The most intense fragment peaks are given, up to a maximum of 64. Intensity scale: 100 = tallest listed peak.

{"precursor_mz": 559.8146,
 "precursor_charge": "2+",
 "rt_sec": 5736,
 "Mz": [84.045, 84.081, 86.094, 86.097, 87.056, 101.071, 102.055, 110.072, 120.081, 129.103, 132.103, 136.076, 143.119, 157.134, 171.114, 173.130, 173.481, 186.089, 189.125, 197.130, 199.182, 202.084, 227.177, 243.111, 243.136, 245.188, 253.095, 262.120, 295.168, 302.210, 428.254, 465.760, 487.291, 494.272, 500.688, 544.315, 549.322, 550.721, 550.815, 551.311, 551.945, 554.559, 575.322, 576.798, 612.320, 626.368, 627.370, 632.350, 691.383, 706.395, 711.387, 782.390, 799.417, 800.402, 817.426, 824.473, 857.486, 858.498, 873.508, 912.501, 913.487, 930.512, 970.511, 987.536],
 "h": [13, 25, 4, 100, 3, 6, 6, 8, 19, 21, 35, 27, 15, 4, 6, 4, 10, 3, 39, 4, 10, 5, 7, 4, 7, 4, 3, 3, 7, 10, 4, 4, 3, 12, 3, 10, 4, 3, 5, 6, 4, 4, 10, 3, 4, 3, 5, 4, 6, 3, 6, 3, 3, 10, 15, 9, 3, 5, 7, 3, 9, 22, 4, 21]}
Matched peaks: 132.103 is y1 +L, 189.125 is y2 +G, 302.210 is y3 +L, 487.291 is y5 +GQ, 544.315 is y6 +G, 691.383 is y7 +F, 227.177 is b2 +LL, 428.254 is b4 +SN, 575.322 is b5 +F, 632.350 is b6 +G, 817.426 is b8 +GQ, 930.512 is b9 +L, 987.536 is b10 +G, 171.114 is y2-H2O, 799.417 is b8-H2O, 800.402 is b8-NH3, 912.501 is b9-H2O, 913.487 is b9-NH3, 970.511 is b10-NH3, 199.182 is a2, 550.815 is parent-H2O^2, 186.089 is GQ internal, 202.084 is SN internal, 243.111 is GGQ internal, 262.120 is NF internal, 84.045 is imm Q-NH3, 86.097 is imm L/I, 87.056 is imm N, 101.071 is imm Q, 120.081 is imm F, 551.311 is parent-H2O^2 iso1
Matches:
1. LLSNFGGQLGL 99%
Mods: none | Chemical formula: C51H83N13O15 | Theoretical neutral mass: 1117.6132 Da | Explained intensity: 63% | Measured neutral mass: 1117.615 Da

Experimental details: Sample: Homo sapiens. The sample: run type: fraction series; strain: SK-N-MC expressing HLA-A*02:01; material: cells; health: Ewing sarcoma; treatment: interferon gamma; dose: 100 IU/mL; time: 24 h; extract: HLA class I peptides (bb7.2 immunoprecipitation); fraction: 10. Protease digestion: not performed. Peptides were fragmented with HCD and the spectra were recorded on Orbitrap Fusion.